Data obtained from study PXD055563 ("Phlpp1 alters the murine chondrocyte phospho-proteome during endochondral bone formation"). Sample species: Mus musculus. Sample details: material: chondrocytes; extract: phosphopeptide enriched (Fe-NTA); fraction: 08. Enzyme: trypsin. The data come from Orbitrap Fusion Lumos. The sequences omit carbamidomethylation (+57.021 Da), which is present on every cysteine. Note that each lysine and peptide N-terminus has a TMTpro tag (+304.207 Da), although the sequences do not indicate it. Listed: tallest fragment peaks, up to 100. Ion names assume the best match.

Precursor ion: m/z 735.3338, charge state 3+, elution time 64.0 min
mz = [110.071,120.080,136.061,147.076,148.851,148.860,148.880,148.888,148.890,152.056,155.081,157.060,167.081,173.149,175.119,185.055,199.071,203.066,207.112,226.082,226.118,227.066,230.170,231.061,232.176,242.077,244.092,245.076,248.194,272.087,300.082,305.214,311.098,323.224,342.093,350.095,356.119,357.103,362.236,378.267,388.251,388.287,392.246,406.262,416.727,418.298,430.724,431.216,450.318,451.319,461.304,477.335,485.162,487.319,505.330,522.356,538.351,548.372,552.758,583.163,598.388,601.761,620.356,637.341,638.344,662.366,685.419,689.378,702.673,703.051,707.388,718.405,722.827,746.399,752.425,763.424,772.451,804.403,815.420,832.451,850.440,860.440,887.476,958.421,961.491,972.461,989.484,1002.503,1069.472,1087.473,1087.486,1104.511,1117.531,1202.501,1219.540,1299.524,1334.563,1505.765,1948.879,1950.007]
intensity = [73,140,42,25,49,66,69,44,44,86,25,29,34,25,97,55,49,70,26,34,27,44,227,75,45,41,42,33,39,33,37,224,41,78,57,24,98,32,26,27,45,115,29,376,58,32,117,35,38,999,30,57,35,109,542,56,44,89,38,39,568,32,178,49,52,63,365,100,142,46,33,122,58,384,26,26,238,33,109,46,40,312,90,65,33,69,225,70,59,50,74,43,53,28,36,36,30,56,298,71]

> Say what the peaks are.
y1+ 451.319; y2+ 598.388; y3+ 685.419; y4+ 772.451; y5+ 887.476; y6+ 1002.503; y7+ 1117.531; b1+ 406.262; b2+ 505.330; b3+ 620.356; b6+ 958.421; b2-H2O+ 487.319; b4-H3PO4+ 689.378; b5-H3PO4+ 746.399; b6-H3PO4+ 860.440; b7-H3PO4+ 989.484; b8-H3PO4+ 1104.511; b9-H3PO4+ 1219.540; b10-H3PO4+ 1334.563; a1+ 378.267; a2+ 477.335; precursor-H3PO4+++ 702.673; int DS-H2O 185.055; int DS 203.066; int NE-H2O 226.082; int ED-H2O 227.066; int DD 231.061; int NE 244.092; int ED 245.076; imm(F) 120.080; whole tag 305.214

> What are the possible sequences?
TVDS(ph)GNEDDDSSFK
Confidence: almost certain, 99%